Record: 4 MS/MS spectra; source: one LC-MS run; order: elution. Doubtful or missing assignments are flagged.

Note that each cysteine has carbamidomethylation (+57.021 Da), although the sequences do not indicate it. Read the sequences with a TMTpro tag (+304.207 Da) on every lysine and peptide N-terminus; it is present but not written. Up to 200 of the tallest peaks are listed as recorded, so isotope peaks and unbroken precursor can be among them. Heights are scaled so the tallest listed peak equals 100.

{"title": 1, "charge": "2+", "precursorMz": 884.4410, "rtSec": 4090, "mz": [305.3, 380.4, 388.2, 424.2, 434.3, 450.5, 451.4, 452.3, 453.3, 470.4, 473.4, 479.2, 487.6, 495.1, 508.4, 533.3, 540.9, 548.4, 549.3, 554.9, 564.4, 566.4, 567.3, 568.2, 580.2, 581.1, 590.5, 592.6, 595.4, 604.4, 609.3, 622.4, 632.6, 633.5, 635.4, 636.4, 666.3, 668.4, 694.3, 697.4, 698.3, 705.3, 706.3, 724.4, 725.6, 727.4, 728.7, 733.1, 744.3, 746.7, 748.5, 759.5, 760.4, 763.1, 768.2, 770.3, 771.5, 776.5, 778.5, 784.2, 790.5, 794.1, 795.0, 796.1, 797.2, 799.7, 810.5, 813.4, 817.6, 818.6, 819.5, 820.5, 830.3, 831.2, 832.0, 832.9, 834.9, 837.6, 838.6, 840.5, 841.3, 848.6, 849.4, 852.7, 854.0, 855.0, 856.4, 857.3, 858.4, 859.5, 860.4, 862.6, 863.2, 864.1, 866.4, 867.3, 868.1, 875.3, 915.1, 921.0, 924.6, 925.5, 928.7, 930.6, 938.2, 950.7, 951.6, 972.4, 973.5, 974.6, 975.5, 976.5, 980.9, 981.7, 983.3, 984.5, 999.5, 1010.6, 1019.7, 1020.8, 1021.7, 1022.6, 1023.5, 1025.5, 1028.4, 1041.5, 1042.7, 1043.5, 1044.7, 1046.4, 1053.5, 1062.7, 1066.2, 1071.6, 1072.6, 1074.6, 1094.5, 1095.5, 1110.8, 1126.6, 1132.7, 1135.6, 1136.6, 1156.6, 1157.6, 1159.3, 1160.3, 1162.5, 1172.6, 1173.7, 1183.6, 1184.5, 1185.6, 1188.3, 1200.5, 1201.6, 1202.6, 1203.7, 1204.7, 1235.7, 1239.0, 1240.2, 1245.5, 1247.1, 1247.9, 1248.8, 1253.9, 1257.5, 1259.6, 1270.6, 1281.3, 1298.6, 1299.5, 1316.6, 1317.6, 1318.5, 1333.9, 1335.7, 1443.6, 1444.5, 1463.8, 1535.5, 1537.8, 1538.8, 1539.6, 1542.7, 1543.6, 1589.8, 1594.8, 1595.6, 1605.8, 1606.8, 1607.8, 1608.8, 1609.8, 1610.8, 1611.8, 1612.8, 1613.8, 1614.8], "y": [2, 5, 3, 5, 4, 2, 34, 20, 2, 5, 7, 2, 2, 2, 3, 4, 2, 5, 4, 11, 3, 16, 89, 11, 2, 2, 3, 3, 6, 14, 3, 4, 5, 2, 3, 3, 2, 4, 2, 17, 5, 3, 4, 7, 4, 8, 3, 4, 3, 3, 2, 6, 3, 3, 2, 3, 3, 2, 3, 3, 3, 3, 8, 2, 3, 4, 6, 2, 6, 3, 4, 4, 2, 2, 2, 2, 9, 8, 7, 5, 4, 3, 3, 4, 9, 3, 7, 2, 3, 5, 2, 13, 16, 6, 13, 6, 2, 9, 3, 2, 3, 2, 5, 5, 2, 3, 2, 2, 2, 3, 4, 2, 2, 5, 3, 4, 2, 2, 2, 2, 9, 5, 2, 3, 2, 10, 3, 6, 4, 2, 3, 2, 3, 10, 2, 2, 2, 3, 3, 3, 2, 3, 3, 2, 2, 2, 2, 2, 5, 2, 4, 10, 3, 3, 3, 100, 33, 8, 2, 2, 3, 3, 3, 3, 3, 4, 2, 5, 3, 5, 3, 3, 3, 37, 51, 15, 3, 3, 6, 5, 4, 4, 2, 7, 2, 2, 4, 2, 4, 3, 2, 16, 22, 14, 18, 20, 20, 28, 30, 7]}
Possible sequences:
1. FN[+0.9840]CGTWMDK (high)
Mass error: +3.2 ppm
Matched intensity: 38%
Observed mass: 1766.867 Da
What each peak is: y(1) 451.4, b(1) 452.3, b(1) isotope 453.3, y(2)-H2O 548.4, y(2) 566.4, b(2) 567.3, b(2) isotope 568.2, y(3) 697.4, y(3) isotope 698.3, b(3) 727.4, y(4)-NH3 866.4, y(4)-NH3 isotope 867.3, precursor-H2O²⁺ 875.3, y(5) 984.5, y(6) 1041.5, y(6) isotope 1042.7, b(6)-H2O 1053.5, b(6) 1071.6, b(6) isotope 1072.6, y(7)-H2O 1183.6, b(7)-H2O or y(7)-NH3 1184.5, y(7) 1201.6, y(8)-H2O 1298.6, y(8) 1316.6, b(8) 1317.6, b(8) isotope 1318.5

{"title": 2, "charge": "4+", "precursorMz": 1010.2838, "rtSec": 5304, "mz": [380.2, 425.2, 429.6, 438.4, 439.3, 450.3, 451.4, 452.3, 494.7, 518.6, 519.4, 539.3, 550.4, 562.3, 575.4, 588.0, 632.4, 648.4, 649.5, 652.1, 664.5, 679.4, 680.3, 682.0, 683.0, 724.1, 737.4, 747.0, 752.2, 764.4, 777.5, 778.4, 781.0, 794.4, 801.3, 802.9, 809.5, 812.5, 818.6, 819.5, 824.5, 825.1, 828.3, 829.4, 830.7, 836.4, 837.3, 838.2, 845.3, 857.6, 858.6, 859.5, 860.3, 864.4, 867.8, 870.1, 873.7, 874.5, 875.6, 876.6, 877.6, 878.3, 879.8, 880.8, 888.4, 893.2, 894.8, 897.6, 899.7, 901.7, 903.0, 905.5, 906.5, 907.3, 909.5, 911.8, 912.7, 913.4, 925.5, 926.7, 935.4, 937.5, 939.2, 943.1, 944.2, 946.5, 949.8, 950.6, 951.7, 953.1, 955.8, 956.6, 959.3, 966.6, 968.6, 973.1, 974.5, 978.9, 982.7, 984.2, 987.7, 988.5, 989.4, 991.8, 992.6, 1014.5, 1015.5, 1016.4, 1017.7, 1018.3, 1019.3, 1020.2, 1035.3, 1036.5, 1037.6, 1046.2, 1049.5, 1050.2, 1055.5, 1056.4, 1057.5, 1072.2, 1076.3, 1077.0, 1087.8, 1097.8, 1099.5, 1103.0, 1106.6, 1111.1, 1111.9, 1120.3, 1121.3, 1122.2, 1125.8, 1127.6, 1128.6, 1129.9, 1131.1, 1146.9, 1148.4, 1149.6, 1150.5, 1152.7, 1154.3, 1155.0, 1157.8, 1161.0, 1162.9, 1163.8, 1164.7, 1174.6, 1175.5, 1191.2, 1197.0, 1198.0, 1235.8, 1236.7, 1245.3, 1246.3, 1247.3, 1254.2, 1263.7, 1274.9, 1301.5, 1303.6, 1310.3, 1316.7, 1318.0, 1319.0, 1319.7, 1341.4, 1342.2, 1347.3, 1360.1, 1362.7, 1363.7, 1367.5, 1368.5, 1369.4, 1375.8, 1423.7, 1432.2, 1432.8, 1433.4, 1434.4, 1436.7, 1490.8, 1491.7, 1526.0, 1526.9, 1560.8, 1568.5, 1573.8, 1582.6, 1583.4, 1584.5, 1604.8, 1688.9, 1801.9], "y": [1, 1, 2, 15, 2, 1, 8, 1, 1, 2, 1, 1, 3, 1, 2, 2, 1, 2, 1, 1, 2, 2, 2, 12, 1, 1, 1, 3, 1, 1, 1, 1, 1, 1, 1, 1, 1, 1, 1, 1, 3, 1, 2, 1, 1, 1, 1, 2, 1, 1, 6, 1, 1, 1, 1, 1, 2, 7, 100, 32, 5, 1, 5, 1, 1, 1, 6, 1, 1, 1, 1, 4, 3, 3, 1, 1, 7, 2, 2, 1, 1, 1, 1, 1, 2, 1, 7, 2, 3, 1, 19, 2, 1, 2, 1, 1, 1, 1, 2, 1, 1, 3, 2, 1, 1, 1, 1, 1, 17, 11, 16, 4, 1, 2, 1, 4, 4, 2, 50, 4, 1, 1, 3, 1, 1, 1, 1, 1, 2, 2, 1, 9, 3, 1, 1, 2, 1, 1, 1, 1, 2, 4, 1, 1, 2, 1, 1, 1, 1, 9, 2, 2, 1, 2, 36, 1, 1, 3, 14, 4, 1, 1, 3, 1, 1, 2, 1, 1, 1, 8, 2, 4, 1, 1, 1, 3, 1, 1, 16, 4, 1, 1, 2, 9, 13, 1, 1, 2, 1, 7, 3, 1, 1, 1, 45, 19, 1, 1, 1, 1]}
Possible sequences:
1. EVDEQMLNVQNKN[+0.9840]SSYFVEWIPNNVK (medium)
2. EVDEQMLNVQN[+0.9840]KNSSYFVEWIPNNVK (very low)
3. EVDEQMLNVQ[+0.9840]NKNSSYFVEWIPNNVK (very low)
Observed mass: 4037.106 Da
What each peak is (best match): y(5)²⁺ 438.4, y(1) 451.4, y(1) isotope 452.3, y(2) 550.4, b(3) 648.4, b(3) isotope 649.5, y(3) 664.5, b(9)²⁺ 682.0, y(5)-NH3 858.6, y(5)-NH3 isotope 859.5, y(5) 875.6, y(5) isotope 876.6, b(5) 905.5, y(6) 988.5, y(6) isotope 989.4, b(12)²⁺ 1019.3, b(14)²⁺ 1120.3, b(7) 1149.6, b(7) isotope 1150.5, b(15)²⁺ 1163.8, y(7) 1174.6, y(7) isotope 1175.5, b(16)²⁺ 1245.3, b(8) 1263.7, b(17)²⁺ 1319.0, b(9) 1362.7, b(9) isotope 1363.7, b(18)²⁺ 1368.5, b(19)²⁺ 1432.8, b(20)²⁺ 1526.0, b(21)²⁺ 1582.6

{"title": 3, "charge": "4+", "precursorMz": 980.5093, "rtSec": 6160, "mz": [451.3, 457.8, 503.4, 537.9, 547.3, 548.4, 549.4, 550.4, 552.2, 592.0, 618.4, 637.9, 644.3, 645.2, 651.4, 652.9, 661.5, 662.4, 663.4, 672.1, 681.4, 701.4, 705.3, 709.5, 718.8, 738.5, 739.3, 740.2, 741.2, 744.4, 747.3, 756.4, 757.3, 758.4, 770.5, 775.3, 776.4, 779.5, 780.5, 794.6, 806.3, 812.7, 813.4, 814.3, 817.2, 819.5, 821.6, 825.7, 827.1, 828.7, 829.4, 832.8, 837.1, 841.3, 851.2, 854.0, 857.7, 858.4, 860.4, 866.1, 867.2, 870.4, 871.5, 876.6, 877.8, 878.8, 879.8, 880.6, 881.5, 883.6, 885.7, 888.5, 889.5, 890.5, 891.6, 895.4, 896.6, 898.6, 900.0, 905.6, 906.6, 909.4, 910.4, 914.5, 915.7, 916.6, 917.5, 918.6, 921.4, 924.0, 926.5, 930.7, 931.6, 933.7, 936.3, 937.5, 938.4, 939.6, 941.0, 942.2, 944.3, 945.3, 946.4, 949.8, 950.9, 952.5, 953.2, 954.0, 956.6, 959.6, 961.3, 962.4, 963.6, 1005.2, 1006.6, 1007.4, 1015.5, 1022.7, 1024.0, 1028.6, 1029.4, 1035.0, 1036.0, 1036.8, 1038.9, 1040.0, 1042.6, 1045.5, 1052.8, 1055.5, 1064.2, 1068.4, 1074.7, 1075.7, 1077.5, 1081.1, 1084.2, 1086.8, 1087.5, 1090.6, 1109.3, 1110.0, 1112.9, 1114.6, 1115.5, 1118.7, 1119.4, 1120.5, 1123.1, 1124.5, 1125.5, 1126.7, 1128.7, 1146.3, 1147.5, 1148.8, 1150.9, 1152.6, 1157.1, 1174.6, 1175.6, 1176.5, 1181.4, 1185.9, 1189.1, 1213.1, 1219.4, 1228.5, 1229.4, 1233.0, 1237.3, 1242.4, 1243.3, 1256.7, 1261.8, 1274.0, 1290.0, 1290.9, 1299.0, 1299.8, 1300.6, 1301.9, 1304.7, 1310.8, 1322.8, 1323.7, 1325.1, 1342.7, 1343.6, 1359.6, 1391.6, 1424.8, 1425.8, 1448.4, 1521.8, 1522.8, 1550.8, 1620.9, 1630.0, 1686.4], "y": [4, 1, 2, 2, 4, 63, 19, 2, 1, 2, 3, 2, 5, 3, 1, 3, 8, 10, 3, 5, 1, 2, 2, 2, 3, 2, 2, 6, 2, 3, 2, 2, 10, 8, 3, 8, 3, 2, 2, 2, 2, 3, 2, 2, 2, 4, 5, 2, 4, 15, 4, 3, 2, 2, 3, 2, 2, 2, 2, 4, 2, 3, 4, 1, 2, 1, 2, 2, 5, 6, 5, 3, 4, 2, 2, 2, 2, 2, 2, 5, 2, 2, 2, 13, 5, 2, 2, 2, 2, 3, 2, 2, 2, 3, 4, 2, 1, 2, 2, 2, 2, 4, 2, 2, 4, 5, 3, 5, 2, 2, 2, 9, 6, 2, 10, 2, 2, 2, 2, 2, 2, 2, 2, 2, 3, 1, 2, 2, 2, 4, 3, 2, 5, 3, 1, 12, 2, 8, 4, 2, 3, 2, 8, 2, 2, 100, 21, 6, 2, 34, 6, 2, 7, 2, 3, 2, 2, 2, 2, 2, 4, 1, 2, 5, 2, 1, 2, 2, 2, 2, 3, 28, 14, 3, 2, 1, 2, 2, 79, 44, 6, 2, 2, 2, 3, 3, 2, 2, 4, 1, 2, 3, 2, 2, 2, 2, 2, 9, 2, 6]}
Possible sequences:
1. VFVHGDDLSGFYQEIDENILPSDFGGTLPK isolated at M+1 (fairly high)
Matched intensity: 26%
Observed mass: 3918.008 Da (M+1 peak)
What each peak is: y(1) 451.3, y(2) 548.4, y(2) isotope 549.4, y(3) 661.5, y(12)²⁺ 775.3, y(5) 819.5, b(15)²⁺ or y(7)-NH3 1006.6, b(7) 1074.7, b(7) isotope 1075.7, b(17)-H2O²⁺ 1119.4, b(19)²⁺ 1242.4, b(9)-H2O 1256.7, b(20)²⁺ 1299.0

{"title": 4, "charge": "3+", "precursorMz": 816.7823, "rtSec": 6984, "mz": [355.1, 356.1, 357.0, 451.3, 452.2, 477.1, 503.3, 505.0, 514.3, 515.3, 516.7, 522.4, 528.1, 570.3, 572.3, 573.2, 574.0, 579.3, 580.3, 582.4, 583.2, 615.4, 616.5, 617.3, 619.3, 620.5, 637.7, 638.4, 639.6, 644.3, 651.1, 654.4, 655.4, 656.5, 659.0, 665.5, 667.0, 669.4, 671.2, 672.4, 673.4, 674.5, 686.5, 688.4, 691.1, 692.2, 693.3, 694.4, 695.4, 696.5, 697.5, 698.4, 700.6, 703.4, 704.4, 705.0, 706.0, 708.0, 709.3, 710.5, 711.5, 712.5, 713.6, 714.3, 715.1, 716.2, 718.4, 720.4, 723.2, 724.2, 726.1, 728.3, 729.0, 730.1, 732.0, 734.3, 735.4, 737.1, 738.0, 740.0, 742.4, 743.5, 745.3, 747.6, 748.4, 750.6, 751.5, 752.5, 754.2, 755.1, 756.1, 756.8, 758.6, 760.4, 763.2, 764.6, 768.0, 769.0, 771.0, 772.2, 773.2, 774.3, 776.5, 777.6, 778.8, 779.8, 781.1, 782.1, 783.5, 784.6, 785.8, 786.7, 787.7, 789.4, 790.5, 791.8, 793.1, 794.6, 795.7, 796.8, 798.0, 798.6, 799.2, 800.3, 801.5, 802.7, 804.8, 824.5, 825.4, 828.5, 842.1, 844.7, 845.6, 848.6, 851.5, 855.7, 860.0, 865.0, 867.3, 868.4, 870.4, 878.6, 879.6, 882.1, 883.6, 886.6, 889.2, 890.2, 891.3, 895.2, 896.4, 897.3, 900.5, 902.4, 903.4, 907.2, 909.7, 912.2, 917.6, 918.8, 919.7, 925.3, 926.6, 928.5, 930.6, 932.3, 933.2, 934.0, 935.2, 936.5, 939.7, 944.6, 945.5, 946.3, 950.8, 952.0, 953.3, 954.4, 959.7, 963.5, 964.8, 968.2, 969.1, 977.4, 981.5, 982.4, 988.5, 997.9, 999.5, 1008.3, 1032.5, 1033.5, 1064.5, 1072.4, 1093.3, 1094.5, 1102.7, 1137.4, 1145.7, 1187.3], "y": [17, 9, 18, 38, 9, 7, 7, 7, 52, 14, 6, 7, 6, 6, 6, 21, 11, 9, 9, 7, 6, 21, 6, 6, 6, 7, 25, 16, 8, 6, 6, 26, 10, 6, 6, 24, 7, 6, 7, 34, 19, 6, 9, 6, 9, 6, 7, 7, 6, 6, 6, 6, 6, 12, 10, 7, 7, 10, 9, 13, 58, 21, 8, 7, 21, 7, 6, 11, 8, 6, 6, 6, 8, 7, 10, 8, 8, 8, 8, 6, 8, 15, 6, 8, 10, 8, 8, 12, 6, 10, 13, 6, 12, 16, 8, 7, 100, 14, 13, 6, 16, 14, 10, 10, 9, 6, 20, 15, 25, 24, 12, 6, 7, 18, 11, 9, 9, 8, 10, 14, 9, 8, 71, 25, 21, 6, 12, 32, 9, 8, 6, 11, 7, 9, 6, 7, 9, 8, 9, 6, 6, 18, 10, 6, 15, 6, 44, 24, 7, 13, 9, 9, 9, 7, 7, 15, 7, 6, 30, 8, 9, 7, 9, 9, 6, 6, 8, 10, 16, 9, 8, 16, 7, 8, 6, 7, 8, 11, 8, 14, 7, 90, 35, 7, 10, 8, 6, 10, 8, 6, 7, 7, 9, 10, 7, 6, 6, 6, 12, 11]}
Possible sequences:
1. LNSN[+0.9840]NALIEFLLEGTPEIR (low)
2. LN[+0.9840]SNNALIEFLLEGTPEIR (very low)
3. LNSNN[+0.9840]ALIEFLLEGTPEIR (very low)
Observed mass: 2447.325 Da
What each peak is (best match): y(4) 514.3, y(4) isotope 515.3, y(5) 615.4, y(5) isotope 616.5, b(3) 619.3, y(6) 672.4, y(6) isotope 673.4, b(10)²⁺ 711.5, b(4) 734.3, b(11)²⁺ 768.0, b(12)²⁺ 824.5, b(5) 848.6, b(13)²⁺ 889.2, b(14)²⁺ 917.6, b(15)²⁺ 968.2, b(7) 1032.5, b(8) 1145.7

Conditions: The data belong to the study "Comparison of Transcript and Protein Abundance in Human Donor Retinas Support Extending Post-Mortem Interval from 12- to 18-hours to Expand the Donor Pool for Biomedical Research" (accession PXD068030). The sample was obtained from Homo sapiens. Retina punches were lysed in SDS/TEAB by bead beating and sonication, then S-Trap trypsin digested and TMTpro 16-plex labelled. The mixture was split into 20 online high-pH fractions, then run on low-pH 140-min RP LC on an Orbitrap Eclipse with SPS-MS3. Experimental condition: material: retina (macular punch inferior to fovea); mixed in multiplex: post-mortem interval 12 h and 18 h, 7 donors; fraction: high pH fraction 30% acetonitrile. Peptides were produced with trypsin as the protease. Measured on Orbitrap Eclipse (CID). Fragment masses are of low resolution, good to about 0.5 m/z.